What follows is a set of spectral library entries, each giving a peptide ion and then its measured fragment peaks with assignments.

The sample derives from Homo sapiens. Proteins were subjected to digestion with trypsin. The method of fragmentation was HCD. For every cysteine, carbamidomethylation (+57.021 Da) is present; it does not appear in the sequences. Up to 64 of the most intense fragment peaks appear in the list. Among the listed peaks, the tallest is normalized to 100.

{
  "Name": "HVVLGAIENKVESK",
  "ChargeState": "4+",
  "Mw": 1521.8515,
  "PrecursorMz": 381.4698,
  "peaks": {"336.203": [100, "b3"],"318.192": [99, "b3-H2O"],"234.145": [66, "y2"],"506.309": [56, "b5"],"577.346": [47, "b6"],"129.102": [39, "y1-H2O"],"237.134": [37, "b2"],"157.134": [30, "internal AI-CO"],"408.215": [27, "y7-H2O^2+"],"704.393": [23, "y6"],"833.437": [23, "y7"],"462.255": [19, "y4"],"110.072": [18, "Imm-H"],"537.794": [18, "y10^2+"],"209.140": [17, "a2"],"473.763": [17, "y8^2+"],"345.176": [16, "y3-H2O"],"417.250": 15,"449.287": [15, "b4"],"215.139": 14,"216.134": [13, "y2-H2O"],"147.113": [11, "y1"],"243.131": 11,"304.161": 11,"453.244": 10,"582.288": 10,"130.086": [10, "y1-NH3"],"363.187": [9, "y3"],"503.280": 9,"590.352": [9, "y5"],"471.257": [8, "internal ENKV"],"407.242": 8,"175.119": 8,"185.128": [8, "internal AI"],"650.347": 8,"815.428": [7, "y7-H2O"],"841.440": 7,"549.354": [7, "a6"],"226.119": 7,"465.204": 6,"164.118": 6,"830.419": 6,"337.153": 6,"548.285": 5,"478.277": 5,"600.302": 5,"233.165": 5,"713.387": 5,"197.129": 5,"595.356": 5,"352.702": [5, "y6^2+"],"435.237": 5,"687.364": [4, "y6-NH3"],"129.066": [4, "internal GA"],"199.108": 4,"417.724": 4,"479.759": 4,"242.150": [4, "internal LGA"],"436.228": 4,"308.170": 4,"226.083": 3,"478.320": 3,"354.178": 3,"120.081": 3}
}
Confidence: very strong